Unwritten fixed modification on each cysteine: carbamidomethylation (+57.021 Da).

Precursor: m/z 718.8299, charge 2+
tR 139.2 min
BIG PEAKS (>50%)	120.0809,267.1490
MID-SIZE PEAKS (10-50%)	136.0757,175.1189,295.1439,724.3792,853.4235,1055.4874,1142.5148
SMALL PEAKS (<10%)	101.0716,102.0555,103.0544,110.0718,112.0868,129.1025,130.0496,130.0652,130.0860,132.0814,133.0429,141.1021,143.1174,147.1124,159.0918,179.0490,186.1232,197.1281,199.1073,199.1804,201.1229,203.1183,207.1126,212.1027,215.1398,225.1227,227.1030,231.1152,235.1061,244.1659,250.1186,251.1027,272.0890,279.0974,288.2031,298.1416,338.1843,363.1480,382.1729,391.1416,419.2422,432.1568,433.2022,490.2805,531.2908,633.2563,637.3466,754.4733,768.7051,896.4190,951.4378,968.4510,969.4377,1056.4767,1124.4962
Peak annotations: [(120.0809, "immonium F"), (267.1490, "a2"), (1142.5148, "y10"), (724.3792, "y6"), (295.1439, "b2"), (1055.4874, "y9"), (175.1189, "y1"), (853.4235, "y7"), (968.4510, "y8"), (102.0555, "immonium E"), (637.3466, "y5"), (288.2031, "y2"), (490.2805, "y4"), (235.1061, "internal-FS"), (382.1729, "b3"), (1124.4962, "y10-H2O"), (419.2422, "y3"), (207.1126, "internal-FS-CO"), (112.0868, "immonium R-NH3")]
Assignment: FFSSDESFAMIR [firm]
Mods: none; Monoisotopic mass: 1435.6442 Da; Precursor mass error: +0.7 ppm; Explained intensity: 67%; Bond coverage: 10 of 11; Precursor neutral mass: 1435.645 Da; Stretches of unproven order: none

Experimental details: Sampled organism(s): Homo sapiens. Sample conditions: material: peripheral blood mononuclear cell nuclear extract; treatment: none (nuclear proteome); extract: nuclear extract, FASP digest; method: label-free, SAX fractionation; fraction: SAX pH 3. The fragmentation method was HCD.